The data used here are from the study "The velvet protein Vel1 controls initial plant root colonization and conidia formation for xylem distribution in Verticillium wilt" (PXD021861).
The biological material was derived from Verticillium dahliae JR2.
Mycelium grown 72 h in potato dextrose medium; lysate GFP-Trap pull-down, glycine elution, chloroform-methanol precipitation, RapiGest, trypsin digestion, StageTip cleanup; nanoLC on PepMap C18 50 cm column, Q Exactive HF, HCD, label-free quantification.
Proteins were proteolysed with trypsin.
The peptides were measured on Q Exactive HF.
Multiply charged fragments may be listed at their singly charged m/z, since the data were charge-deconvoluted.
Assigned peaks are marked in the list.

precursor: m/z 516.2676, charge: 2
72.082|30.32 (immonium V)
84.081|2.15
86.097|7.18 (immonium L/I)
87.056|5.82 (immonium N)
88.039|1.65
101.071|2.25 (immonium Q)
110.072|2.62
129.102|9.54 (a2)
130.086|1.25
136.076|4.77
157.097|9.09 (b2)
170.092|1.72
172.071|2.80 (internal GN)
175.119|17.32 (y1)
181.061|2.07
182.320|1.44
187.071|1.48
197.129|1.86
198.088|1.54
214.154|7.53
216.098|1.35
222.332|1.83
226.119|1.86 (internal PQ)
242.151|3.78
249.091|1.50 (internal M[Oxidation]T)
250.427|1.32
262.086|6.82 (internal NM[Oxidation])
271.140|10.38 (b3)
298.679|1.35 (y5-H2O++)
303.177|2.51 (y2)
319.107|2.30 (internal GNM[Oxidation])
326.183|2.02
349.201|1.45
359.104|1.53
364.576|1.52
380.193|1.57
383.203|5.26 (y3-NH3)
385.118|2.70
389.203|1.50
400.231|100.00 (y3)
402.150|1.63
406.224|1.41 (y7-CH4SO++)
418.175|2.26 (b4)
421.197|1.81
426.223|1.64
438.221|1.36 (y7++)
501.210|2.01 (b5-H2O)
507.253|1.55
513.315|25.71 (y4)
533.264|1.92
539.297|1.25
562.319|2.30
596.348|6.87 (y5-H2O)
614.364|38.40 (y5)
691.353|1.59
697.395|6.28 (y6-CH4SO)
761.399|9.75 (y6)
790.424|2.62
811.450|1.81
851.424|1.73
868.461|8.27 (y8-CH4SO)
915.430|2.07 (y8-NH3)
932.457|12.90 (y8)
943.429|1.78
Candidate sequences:
  VGNM[Oxidation]TLPQR (high, 99%)
PTMs: oxidation on M4
Molecular formula: C42H74N14O14S
Error: -2.2 ppm
Intensity explained: 82%
Bond coverage: 8 of 8